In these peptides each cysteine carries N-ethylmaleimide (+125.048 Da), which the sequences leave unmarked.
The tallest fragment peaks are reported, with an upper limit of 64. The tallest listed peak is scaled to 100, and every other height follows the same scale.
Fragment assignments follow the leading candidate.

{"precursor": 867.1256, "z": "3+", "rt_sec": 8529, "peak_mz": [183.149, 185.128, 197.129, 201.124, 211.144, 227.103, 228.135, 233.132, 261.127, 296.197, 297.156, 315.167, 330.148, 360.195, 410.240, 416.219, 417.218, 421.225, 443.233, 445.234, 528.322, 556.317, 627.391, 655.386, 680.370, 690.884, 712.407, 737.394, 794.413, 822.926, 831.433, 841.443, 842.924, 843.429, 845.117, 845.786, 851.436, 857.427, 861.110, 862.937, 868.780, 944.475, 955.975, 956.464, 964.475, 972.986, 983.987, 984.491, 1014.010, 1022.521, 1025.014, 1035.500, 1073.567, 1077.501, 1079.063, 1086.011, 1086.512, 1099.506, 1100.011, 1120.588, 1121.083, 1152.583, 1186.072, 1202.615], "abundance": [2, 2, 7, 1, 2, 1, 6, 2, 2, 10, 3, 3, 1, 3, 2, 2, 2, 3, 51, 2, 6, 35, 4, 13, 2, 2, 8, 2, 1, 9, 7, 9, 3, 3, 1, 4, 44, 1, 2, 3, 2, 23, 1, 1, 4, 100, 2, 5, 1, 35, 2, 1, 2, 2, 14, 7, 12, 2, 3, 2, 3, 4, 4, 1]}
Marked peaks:
- y13²⁺, 680.370
- y14²⁺ +N, 737.394
- y15²⁺ +N, 794.413
- y16²⁺ +G, 822.926
- y17²⁺ +G, 851.436
- y18²⁺ +W, 944.475
- y19²⁺ +G, 972.986
- y20²⁺ +V, 1022.521
- y21²⁺ +L, 1079.063
- y22²⁺ +M[Oxidation], 1152.583
- b2 +[Delta:H(2)C(2)]-LG, 197.129
- b3 +V, 296.197
- b4 +M[Oxidation], 443.233
- b5 +L, 556.317
- b6 +V, 655.386
- b7 +G, 712.407
- y17-NH3²⁺, 842.924
- y19-NH3²⁺, 964.475
- y20-NH3²⁺, 1014.010
- y22-CH4SO²⁺, 1120.588
- a5, 528.322
- a6, 627.391
- parent-CH4SO³⁺, 845.786
- parent-H2O³⁺, 861.110
- int(AL), 185.128
- int(M[Oxidation]L-CO), 233.132
- int(M[Oxidation]L), 261.127
- int(VM[Oxidation]L), 360.195
- int(GVM[Oxidation]L), 417.218
- y17-NH3²⁺ iso1, 843.429
- y22-CH4SO²⁺ iso1, 1121.083
ID: [Delta:H(2)C(2)]-LGVM[Oxidation]LVGWGGNNGSTLTAALEANRR (possible, 40%)
Precursor neutral mass: 2598.355 Da

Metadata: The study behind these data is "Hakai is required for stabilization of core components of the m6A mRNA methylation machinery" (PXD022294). Sampled organism(s): Drosophila melanogaster. The sample: strain: S2R+; material: cells; silac mix: Hakai knockdown (heavy) vs lacZ control knockdown (light), forward. Digested with trypsin. Note that the data were acquired on Q Exactive Plus with HCD fragmentation.